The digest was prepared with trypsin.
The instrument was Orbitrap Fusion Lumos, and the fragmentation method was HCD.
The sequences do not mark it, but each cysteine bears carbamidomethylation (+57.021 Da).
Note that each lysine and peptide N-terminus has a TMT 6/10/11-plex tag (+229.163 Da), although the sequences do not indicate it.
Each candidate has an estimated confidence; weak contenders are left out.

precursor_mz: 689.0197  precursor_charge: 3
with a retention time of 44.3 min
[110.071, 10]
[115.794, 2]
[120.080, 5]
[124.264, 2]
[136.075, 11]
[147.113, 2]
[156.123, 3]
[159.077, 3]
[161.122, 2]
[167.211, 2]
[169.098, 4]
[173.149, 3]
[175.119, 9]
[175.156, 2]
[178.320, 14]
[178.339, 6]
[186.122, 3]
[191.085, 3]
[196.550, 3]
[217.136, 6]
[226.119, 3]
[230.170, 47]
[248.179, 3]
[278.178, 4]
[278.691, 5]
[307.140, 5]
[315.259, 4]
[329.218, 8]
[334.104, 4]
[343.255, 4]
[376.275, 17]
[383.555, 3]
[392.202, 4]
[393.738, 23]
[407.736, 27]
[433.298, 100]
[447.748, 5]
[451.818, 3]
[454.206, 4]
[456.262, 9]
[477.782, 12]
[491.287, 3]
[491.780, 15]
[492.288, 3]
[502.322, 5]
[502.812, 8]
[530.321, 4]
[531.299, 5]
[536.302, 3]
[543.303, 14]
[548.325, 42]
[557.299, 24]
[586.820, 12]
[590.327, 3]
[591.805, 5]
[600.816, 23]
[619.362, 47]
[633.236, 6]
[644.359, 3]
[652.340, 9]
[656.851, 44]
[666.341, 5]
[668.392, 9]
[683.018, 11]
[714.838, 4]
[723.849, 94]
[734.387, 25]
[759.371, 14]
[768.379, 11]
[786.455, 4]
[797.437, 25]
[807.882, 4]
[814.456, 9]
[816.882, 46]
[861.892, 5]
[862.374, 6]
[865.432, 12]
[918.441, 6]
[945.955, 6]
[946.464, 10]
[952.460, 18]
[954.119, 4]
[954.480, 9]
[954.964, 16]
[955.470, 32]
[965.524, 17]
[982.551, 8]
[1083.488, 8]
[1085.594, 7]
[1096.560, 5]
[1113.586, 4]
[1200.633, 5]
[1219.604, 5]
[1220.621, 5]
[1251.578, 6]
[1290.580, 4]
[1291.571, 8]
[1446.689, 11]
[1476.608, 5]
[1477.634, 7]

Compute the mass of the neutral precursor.
2064.037 Da, where the mass equals 3 times (m/z − 1.00728).

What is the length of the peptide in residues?
Number of residues: 15.

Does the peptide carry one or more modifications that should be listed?
Yes. What should be reported: deamidation on N13.

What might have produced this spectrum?
LGREEPAMSMDAN(deam)GK 0.99

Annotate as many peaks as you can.
mz,ion
376.275,y1
433.298,y2
548.325,y3
619.362,y4
734.387,y5
865.432,y6
952.460,y7
1083.488,y8
1251.578,y10
861.892,y14^2
343.255,b1
278.691,b3^2
814.456,b5
407.736,b5^2
456.262,b6^2
982.551,b7
491.780,b7^2
1113.586,b8
557.299,b8^2
1200.633,b9
600.816,b9^2
666.341,b10^2
1446.689,b11
723.849,b11^2
759.371,b12^2
816.882,b13^2
531.299,y3-NH3
668.392,b4-NH3
797.437,b5-NH3
447.748,b6-NH3^2
965.524,b7-NH3
1096.560,b8-NH3
591.805,b9-H2O^2
714.838,b11-H2O^2
807.882,b13-H2O^2
315.259,a1
1085.594,a8
683.018,p-H2O^3
169.098,int. PA
334.104,int. SMD
633.236,int. PAMSMD
230.170,tag ion

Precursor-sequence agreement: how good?
By calculation the m/z is 689.0201, which means an error of -0.6 ppm.

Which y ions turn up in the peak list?
y1, y2, y3, y4, y5, y6, y7, y8, y10 and y14.